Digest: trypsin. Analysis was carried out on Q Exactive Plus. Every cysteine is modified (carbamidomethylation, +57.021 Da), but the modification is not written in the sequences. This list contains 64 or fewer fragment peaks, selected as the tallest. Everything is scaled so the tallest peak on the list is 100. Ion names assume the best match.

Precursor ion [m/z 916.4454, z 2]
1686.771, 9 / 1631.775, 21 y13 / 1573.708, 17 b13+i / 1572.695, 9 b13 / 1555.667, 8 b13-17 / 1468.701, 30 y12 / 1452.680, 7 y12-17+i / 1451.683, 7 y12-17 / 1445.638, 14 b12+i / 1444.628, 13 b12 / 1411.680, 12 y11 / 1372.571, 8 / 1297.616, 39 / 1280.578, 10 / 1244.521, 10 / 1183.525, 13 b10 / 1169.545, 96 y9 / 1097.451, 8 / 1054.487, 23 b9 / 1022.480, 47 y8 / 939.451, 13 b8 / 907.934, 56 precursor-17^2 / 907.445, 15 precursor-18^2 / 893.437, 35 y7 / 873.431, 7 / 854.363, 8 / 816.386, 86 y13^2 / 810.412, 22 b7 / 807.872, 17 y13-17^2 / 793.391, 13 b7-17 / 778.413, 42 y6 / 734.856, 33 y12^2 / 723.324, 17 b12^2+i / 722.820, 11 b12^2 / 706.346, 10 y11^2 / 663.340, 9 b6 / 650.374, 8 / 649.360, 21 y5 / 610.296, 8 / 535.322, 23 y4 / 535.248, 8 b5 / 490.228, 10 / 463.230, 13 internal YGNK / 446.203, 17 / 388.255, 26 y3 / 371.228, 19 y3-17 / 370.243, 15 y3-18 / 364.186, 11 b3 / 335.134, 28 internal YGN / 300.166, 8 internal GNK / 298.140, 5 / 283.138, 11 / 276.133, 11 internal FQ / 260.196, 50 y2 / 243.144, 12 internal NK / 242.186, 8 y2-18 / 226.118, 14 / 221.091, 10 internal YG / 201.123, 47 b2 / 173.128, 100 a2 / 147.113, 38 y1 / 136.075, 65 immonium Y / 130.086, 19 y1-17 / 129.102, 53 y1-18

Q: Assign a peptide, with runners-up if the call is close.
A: SIYGNKFEDENFQLK
Est. probability: 99%

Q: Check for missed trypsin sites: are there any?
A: Count: 1. Location: after K6.

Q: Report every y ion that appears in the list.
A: y1, y2, y3, y4, y5, y6, y7, y8, y9, y11, y12 and y13.